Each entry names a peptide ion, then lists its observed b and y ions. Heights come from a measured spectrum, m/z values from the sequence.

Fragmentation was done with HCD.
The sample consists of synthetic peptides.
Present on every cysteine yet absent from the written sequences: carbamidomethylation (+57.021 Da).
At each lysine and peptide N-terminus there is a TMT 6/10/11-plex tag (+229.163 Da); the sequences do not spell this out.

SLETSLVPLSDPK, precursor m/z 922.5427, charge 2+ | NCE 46
317.202 46 b(1)
376.276 26 y(1)
430.286 21 b(2)
473.328 100 y(2)
559.329 41 b(3)
588.355 1 y(3)
660.377 29 b(4)
675.387 4 y(4)
747.409 41 b(5)
860.493 9 b(6)
885.524 2 y(6)
959.561 2 b(7)

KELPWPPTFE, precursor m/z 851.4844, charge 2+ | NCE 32
295.129 6 y(2)
396.177 1 y(3)
493.229 10 y(4)
556.847 55 b(5)²⁺
587.428 5 b(1)
590.282 100 y(5)
605.373 20 b(6)²⁺
653.900 1 b(7)²⁺
704.424 8 b(8)²⁺
716.471 10 b(2)
777.958 2 b(9)²⁺
829.555 18 b(3)
873.414 1 y(7)
926.608 5 b(4)
1112.687 34 b(5)

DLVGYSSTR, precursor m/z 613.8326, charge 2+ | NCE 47
175.119 65 y(1)
276.167 11 y(2)
345.197 100 b(1)
363.199 6 y(3)
450.231 5 y(4)
458.281 43 b(2)
557.350 19 b(3)
614.371 36 b(4)
670.315 7 y(6)
769.384 4 y(7)
777.434 7 b(5)
864.466 5 b(6)
882.468 14 y(8)